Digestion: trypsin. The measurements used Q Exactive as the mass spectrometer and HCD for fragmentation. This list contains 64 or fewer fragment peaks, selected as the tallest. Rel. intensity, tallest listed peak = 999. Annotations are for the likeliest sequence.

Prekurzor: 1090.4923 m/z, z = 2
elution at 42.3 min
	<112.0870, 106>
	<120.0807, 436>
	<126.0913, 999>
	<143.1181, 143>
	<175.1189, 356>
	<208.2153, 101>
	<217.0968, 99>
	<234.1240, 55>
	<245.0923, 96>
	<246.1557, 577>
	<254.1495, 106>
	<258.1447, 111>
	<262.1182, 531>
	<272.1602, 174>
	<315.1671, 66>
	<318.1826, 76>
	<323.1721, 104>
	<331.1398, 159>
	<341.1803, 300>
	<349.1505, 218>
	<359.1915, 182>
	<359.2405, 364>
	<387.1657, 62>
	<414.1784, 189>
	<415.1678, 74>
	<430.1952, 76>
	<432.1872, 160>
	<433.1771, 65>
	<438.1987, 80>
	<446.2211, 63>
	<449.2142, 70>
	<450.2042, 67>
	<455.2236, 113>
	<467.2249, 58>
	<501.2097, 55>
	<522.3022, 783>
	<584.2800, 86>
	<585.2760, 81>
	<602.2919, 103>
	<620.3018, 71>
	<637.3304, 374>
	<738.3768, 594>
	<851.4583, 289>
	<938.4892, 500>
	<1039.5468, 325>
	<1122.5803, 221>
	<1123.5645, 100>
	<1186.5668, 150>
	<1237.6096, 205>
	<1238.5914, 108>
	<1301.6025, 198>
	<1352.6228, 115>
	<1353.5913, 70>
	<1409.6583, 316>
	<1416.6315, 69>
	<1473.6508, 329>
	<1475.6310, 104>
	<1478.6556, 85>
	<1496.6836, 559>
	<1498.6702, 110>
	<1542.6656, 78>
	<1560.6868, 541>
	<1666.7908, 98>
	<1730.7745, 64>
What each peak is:
y1: 175.1189
y2: 246.1557
y3: 359.2405
y4: 522.3022
y5: 637.3304
y6: 738.3768
y7: 851.4583
y8: 938.4892
y9: 1039.5468
y10: 1186.5668
y11: 1301.6025
y12: 1416.6315
y13: 1473.6508
y14: 1560.6868
y15: 1730.7745
b2: 262.1182
b3: 349.1505
b5: 620.3018
y10-CH4SO: 1122.5803
y10-NH3++: 585.2760
y11-CH4SO: 1237.6096
y12-CH4SO: 1352.6228
y13-CH4SO: 1409.6583
y14-CH4SO: 1496.6836
y14-H2O: 1542.6656
y15-CH4SO: 1666.7908
b2-NH3: 245.0923
b3-H2O: 331.1398
b4-H2O: 432.1872
b5-H2O: 602.2919
a2: 234.1240
internal TK[Acetyl]-H2O: 254.1495
internal K[Acetyl]S: 258.1447
internal TK[Acetyl]: 272.1602
internal K[Acetyl]SG: 315.1671
internal STK[Acetyl]-H2O: 341.1803
internal STK[Acetyl]: 359.1915
internal K[Acetyl]SGD: 430.1952
internal STK[Acetyl]S: 446.2211
R-NH3 immonium: 112.0870
F immonium: 120.0807
K(ac)-NH3 immonium: 126.0913
K(ac) immonium: 143.1181
Matches: {"FNSTK[Acetyl]SGDDM[Oxidation]TSLTDYIAR": "90%"}
Modifications: acetylation on K5 and oxidation on M10; Elemental formula: C91H142N24O36S; Calculated mass: 2178.9739 Da; Precursor mass error: -1.8 ppm; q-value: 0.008; Order taken from the database: F1-N2